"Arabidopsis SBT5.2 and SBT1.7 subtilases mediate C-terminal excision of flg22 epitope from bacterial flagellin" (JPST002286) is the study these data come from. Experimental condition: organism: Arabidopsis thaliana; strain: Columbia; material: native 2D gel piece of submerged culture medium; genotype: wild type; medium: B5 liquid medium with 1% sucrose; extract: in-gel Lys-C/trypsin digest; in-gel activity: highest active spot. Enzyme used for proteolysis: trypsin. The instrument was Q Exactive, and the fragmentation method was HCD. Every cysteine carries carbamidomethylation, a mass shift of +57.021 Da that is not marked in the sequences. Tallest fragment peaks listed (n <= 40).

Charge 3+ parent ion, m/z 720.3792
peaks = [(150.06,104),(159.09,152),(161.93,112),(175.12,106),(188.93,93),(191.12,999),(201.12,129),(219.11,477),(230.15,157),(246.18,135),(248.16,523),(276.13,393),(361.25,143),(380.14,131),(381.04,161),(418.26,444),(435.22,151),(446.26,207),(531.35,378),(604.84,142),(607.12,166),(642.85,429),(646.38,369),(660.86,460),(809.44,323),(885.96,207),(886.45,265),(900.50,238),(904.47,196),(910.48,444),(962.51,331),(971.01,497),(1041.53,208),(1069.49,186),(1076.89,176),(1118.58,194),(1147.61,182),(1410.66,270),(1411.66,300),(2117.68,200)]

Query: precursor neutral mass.
The value is 2158.116 Da, the product of (m/z − 1.00728) and 3.

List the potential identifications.
AFGLFRPDLTMTYDIGLTK
Assignment confidence: 99%
Competing matches: none found

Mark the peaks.
248.16 -> y2 +TK, 361.25 -> y3 +L, 418.26 -> y4 +G, 531.35 -> y5 +I, 646.38 -> y6 +D, 809.44 -> y7 +Y, 910.48 -> y8 +T, 1041.53 -> y9 +M, 885.96 -> y15++, 971.01 -> y17++ +GL, 219.11 -> b2 +AF, 276.13 -> b3 +G, 904.47 -> b8, 230.15 -> y2-H2O, 201.12 -> y4-NH3++, 962.51 -> y17-NH3++, 886.45 -> b8-H2O, 191.12 -> a2, 380.14 -> internal TYD

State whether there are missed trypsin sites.
None.

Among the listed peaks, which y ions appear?
y2, y3, y4, y5, y6, y7, y8, y9, y15 and y17.

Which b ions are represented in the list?
b2, b3 and b8.